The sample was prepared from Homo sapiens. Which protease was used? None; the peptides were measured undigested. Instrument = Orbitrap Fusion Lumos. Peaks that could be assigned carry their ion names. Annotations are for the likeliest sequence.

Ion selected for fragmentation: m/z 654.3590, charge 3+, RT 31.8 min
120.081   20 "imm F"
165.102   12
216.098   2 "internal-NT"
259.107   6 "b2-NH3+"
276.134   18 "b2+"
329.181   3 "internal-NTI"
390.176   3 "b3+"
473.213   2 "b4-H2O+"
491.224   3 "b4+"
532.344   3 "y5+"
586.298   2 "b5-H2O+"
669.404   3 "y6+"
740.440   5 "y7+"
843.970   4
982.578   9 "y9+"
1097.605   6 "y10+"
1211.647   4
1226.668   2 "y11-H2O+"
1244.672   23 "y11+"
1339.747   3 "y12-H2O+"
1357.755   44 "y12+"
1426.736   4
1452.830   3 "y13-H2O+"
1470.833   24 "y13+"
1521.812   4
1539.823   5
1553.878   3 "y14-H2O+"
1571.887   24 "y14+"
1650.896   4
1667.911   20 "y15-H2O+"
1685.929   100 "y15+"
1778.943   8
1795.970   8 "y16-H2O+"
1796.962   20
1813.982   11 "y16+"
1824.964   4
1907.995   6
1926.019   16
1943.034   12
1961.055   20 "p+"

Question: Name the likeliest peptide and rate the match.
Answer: FQNTIIFDNKAHSGKIK, firm, 99%

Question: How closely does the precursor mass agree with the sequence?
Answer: Taking 654.3583 as the calculated m/z, the error equals +1.1 ppm.

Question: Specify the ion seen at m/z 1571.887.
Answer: Ion: y14+. m/z: 1571.887. Corresponds to the last 14 residues (TIIFDNKAHSGKIK), charge 1+.

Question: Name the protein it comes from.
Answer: Mucolipin-2 (MCOLN2, Q8IZK6), residues 246 to 262.